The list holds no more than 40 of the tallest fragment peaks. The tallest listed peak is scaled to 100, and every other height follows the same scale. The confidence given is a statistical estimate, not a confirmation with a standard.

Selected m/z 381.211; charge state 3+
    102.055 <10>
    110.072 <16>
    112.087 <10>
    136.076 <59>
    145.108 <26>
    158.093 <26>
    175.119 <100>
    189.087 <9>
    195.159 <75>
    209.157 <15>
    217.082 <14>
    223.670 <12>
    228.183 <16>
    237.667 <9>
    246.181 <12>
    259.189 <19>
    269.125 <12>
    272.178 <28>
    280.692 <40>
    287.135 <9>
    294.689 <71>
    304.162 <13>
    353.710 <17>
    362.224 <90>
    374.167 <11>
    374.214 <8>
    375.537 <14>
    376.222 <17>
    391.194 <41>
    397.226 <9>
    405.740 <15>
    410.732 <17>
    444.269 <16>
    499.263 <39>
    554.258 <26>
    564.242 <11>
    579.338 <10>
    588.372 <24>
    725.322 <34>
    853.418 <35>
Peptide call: (+144.10)-K(+144.10)GNYSER
Posterior probability: 0.99
Bond coverage: 6 of 6
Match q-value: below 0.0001
Precursor neutral mass: 1140.611 Da
Order taken from the database: none
Annotation:
m/z 102.055: immonium E
m/z 112.087: immonium R-NH3
m/z 136.076: immonium Y
m/z 145.108: tag ion
m/z 158.093: y1-NH3
m/z 175.119: y1
m/z 189.087: internal SE-CO
m/z 209.157: b1++
m/z 217.082: internal SE
m/z 237.667: b2++
m/z 287.135: y2-NH3
m/z 294.689: b3++
m/z 304.162: y2
m/z 374.167: y3-NH3
m/z 375.537: prec-NH3+++
m/z 376.222: b4++
m/z 391.194: y3
m/z 410.732: b5-H2O++
m/z 554.258: y4
m/z 588.372: b3
m/z 725.322: y6

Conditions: This sample is of Mus musculus origin. Sample details: material: sperm; itraq mix: Cmtm4 knockout and wild type. Proteins were subjected to digestion with trypsin. Mass spectrometer: Q Exactive.